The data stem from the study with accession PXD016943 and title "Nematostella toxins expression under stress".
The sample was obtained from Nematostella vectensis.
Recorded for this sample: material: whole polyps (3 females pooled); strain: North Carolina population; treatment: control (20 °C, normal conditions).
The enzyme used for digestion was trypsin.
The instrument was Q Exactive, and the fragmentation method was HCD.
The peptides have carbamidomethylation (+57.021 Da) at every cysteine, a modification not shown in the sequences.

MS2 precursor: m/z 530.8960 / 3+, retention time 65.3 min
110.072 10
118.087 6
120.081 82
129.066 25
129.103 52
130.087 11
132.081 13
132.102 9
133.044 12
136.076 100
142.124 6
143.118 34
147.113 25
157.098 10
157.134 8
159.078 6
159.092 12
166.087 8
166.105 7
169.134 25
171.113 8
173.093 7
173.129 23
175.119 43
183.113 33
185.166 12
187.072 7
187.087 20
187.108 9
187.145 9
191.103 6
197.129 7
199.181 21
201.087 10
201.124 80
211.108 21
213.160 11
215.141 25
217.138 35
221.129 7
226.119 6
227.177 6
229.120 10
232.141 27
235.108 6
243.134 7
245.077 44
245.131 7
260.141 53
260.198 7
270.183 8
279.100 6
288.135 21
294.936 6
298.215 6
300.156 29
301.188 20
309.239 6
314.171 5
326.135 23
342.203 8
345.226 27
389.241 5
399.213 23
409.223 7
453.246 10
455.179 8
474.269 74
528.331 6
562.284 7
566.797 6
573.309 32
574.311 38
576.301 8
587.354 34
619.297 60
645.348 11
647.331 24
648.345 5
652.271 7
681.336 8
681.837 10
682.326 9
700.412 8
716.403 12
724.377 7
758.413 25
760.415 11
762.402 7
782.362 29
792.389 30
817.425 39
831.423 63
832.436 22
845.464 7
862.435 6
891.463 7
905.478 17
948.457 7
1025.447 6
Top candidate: TWYDNEYGYSHR (90%)
Molecular formula: C72H91N19O23; Calculated mass: 1589.6535 Da; Precursor error: +7.9 ppm; Share of listed intensity explained: 20%; Bonds covered: 6 of 11; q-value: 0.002; Protein's organism: Nematostella vectensis; Neutral mass: 1589.666 Da; Peptide ends: one end was not made by the enzyme; Order taken from the database: T1-W2, Y3-D4, N5-E6, G8-Y9, S10-H11
Fragment matches:
136.076 imm Y
619.297 y5
260.141 a2
175.119 y1
782.362 y6
399.213 y3
288.135 b2
159.092 imm W
110.072 imm H
652.271 y10^2
191.103 y3-H2O^2
1025.447 y8